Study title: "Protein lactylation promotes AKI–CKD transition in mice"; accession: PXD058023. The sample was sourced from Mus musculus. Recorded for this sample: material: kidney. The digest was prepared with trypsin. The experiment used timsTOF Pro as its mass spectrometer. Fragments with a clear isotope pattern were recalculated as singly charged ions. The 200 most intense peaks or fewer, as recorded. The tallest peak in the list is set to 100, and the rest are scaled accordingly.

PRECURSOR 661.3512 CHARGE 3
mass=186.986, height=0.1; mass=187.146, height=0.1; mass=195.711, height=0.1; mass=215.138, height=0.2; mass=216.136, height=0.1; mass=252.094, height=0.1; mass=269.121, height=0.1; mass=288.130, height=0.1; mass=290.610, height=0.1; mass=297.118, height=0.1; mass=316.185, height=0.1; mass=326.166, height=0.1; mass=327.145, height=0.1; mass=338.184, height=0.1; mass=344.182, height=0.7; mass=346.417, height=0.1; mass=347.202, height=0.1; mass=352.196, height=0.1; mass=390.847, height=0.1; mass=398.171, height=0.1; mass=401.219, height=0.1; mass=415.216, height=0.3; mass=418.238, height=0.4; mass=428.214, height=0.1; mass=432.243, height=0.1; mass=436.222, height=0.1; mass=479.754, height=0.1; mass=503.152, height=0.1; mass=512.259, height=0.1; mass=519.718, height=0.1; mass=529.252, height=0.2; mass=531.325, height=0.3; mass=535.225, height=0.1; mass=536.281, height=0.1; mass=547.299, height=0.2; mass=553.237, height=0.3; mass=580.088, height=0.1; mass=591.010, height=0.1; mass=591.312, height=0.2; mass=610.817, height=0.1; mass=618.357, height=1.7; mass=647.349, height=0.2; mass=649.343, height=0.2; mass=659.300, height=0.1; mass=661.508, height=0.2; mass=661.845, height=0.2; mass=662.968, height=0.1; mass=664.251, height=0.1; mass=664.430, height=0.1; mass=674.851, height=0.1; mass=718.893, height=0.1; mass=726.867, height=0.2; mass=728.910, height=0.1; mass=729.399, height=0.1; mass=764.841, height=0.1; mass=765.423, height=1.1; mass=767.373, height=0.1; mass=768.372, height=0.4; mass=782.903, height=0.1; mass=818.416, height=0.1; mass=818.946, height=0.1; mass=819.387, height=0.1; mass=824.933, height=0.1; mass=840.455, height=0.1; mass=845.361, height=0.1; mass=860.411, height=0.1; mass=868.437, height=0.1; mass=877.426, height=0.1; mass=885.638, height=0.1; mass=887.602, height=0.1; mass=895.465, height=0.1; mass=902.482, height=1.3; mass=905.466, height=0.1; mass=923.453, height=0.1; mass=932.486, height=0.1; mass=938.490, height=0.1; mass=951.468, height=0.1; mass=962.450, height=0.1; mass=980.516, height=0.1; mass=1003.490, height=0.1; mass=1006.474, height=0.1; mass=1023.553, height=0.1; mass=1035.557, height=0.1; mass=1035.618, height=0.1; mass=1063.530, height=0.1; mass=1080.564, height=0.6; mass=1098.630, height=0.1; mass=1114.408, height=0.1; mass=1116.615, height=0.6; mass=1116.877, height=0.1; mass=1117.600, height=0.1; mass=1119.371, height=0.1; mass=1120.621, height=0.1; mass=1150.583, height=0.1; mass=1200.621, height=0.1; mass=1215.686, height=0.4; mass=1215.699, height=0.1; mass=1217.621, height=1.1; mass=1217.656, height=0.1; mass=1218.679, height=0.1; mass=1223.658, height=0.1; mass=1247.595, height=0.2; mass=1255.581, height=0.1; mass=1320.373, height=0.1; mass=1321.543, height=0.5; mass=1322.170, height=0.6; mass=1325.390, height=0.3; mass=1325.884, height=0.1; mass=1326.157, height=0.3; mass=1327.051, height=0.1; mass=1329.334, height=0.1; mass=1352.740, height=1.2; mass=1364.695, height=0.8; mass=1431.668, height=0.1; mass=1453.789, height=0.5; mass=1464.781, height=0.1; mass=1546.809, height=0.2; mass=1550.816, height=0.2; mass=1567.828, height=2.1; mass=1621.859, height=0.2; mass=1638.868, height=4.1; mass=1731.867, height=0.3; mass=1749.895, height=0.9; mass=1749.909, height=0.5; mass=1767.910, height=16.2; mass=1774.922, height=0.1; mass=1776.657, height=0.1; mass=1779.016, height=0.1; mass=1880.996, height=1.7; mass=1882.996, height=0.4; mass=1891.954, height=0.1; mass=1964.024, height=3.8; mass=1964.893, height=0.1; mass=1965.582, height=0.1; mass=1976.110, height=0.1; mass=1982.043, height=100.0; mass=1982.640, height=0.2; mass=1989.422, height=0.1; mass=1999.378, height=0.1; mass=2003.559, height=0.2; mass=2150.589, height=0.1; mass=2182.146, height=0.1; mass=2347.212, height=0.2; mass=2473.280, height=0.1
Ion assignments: 347.202 y3 +ATR, 418.238 y4 +A, 531.325 y5 +L, 618.357 y6 +S, 765.423 y7 +F, 902.482 y8 +H, 1116.615 y9 +K[hydroxyisobutyryl], 1215.686 y10 +V, 1352.740 y11 +H, 1453.789 y12 +T, 1567.828 y13 +N, 1638.868 y14 +A, 1767.910 y15 +E, 1880.996 y16 +L, 215.138 b2 +TL, 344.182 b3 +E, 415.216 b4 +A, 767.373 b7 +NTH, 1080.564 b9 +VK[hydroxyisobutyryl], 1217.621 b10 +H, 1364.695 b11 +F, 782.903 b13++ +SL, 1550.816 y13-NH3, 1749.895 y15-H2O, 932.486 y16-NH3++, 326.166 b3-H2O, 1063.530 b9-NH3, 1546.809 b13-H2O, 895.465 b16-H2O++, 187.146 a2, 316.185 a3, 1982.043 precursor, 338.184 int. THV, 428.214 int. LEAN
Proposed sequence: TLEANTHVK[hydroxyisobutyryl]HFSLAATR
Match confidence: 85%
Not ruled out: none found
Mods: hydroxyisobutyrylation on K9
Molecular formula: C87H140N26O27
Theoretical neutral mass: 1981.0381 Da
Share of listed intensity explained: 90%
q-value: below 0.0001
Protein's organism: Mus musculus
Precursor neutral mass: 1981.032 Da
Order taken from the database: A15-R17